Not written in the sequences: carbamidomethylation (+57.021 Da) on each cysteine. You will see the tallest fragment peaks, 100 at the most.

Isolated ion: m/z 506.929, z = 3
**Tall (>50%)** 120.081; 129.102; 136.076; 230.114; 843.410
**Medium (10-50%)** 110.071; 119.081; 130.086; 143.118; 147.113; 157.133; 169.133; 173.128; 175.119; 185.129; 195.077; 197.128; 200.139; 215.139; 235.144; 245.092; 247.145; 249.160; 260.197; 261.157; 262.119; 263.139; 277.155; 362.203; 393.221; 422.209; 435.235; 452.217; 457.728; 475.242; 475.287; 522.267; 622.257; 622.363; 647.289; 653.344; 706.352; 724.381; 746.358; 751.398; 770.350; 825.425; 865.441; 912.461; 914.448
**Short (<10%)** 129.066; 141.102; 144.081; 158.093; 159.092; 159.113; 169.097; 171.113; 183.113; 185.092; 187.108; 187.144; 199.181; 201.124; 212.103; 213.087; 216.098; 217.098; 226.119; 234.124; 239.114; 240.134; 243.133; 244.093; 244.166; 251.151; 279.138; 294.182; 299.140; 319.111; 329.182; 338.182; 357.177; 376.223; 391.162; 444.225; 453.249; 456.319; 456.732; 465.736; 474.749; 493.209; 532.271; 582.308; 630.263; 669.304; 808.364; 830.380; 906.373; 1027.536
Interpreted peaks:
175.119 → y1
338.182 → y2
475.242 → y3
647.289 → y5
746.358 → y6
843.410 → y7
422.209 → y7 2+
914.448 → y8
457.728 → y8 2+
1027.536 → y9
230.114 → b2
329.182 → b3
158.093 → y1-NH3
630.263 → y5-NH3
212.103 → b2-H2O
213.087 → b2-NH3
376.223 → VYI internal
669.304 → PVGDHY internal
110.071 → immonium H
136.076 → immonium Y
Call: TQVYIAPVGDHYR
Conf.: confident
Molecular formula: C69H103N19O20
Calculated monoisotopic mass: 1517.7627 Da
Backbone bonds with an ion: 10 of 12
Protein's organism: Dehalobacter restrictus
Observed mass: 1517.765 Da
Residues whose order the peaks leave open: T1-Q2, G9-D10

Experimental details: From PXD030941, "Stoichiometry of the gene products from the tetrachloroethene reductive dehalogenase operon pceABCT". The biological material was derived from Dehalobacter restrictus. Enzyme: trypsin. Fragmentation by HCD; spectra measured on Orbitrap Exploris 480.